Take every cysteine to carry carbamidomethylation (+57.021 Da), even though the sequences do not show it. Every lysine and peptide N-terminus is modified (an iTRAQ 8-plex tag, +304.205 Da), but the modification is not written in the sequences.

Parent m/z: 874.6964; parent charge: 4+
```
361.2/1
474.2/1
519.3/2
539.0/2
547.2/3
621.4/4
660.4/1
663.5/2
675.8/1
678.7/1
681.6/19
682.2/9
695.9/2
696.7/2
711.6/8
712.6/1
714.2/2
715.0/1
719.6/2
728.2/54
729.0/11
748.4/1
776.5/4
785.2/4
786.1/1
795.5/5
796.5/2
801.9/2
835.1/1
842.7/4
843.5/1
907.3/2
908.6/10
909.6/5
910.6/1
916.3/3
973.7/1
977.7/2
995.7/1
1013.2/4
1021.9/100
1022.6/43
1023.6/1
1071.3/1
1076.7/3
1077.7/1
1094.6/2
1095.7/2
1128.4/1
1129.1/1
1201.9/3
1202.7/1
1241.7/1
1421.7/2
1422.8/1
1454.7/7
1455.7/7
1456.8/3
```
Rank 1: VDYILSVM[Oxidation]NVPNFDFPPEFYEHAK [almost certain, 99%]
Modified residues: oxidation on M8
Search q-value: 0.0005
Order not fixed by the main ion series: V1-D2, S6-V7, N9-V10, P11-N12, D14-F15, P16-K24
Peak labels:
- y14++, 1021.9
- b10++, 728.2
- y14+++, 681.6
- b5+, 908.6
- b3+, 682.2
- y9++, 711.6
- b10+, 1454.7
- b10+ M+1, 1455.7
- b4+, 795.5
- b5+ M+1, 909.6
- y11++, 842.7
- b8++, 621.4
- y17++, 1201.9
- y12++, 916.3
- b7-H2O+, 1076.7
- b7+, 1094.6
- y9+, 1421.7
- b6-H2O+, 977.7
- b2+, 519.3
- b7+ M+1, 1095.7
- b4+ M+1, 796.5
- y9+ M+1, 1422.8
- b7-H2O+ M+1, 1077.7

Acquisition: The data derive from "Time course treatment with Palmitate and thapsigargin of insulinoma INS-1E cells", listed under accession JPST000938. Taxon: Rattus rattus. Conditions of this sample: material: INS-1E insulinoma cells; strain: INS-1E. The enzyme used for digestion was trypsin. Spectra were recorded on LTQ Orbitrap Velos using CID fragmentation. Fragment masses are of low resolution, good to about 0.5 m/z.